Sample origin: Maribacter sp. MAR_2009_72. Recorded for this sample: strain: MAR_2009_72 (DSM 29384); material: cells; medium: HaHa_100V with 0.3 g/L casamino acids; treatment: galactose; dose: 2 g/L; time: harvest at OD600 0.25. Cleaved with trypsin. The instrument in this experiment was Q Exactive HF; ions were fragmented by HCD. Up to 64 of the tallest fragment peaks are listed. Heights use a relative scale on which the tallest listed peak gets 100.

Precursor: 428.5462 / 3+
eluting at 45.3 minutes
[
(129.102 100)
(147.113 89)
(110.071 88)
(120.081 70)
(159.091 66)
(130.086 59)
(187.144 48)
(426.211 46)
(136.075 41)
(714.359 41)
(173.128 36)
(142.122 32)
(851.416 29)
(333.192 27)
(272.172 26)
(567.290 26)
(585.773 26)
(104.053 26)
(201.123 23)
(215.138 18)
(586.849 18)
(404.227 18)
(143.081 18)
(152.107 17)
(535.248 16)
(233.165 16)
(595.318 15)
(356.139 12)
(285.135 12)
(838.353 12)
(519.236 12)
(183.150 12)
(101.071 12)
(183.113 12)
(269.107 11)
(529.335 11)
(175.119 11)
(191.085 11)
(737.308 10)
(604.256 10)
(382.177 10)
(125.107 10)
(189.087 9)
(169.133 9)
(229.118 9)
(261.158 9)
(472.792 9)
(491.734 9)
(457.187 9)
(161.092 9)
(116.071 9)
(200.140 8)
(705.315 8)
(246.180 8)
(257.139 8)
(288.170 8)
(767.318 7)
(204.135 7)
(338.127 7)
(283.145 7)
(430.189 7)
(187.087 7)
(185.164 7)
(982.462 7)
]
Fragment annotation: 104.053: imm M, 110.071: imm H, 120.081: imm F, 129.102: y1-H2O+, 130.086: y1-NH3+, 136.075: imm Y, 147.113: y1+, 159.091: imm W, 161.092: TS-CO internal, 187.144: a2+, 189.087: TS internal, 215.138: b2+, 257.139: HF-CO internal, 269.107: MH internal, 285.135: HF internal, 333.192: y2+, 338.127: SMH-H2O internal, 356.139: SMH internal, 382.177: FYA internal, 404.227: y3+, 426.211: y6++, 457.187: TSMH internal, 491.734: y7++, 519.236: HFYA internal, 535.248: y8++, 567.290: y4+, 585.773: y9++, 714.359: y5+, 851.416: y6+, 982.462: y7+
Top candidate: LTSMHFYAWK
P(correct): 99%
PTMs: none | Formula: C62H86N14O14S | Precursor mass error: -0.1 ppm | Explained intensity: 69% | Residues whose order the peaks leave open: none